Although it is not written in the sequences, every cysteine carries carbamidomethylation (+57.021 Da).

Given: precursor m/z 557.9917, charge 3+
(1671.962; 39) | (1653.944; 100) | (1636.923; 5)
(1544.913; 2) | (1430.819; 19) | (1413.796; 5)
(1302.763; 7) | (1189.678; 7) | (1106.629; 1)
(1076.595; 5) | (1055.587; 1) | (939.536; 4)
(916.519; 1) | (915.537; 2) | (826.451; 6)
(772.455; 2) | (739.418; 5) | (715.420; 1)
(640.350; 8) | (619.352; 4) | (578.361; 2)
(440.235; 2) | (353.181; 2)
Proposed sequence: QLQLLHLSVSLQHR
Estimated confidence: 99%
PTMs: none
Elemental formula: C74H126N24O20
Precursor mass error: -2.8 ppm
Explained intensity: 51%
Bonds covered: 10 of 13
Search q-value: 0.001
Precursor neutral mass: 1670.953 Da
Residues whose order the peaks leave open: S10-L11, Q12-R14
Marked peaks:
b3-NH3	353.181
y3	440.235
b5-H2O	578.361
y5	640.350
b6-H2O	715.420
y6	739.418
y13++	772.455
y7	826.451
b8-H2O	915.537
b8-NH3	916.519
y8	939.536
y9	1076.595
y10	1189.678
y11	1302.763
y12-NH3	1413.796
y12	1430.819
prec	1671.962

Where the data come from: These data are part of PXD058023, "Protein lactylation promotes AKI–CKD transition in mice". The material is from Mus musculus. Sample conditions: material: kidney. Proteolytic enzyme: trypsin. Measured on timsTOF Pro. Fragments with a clear isotope pattern were recalculated as singly charged ions.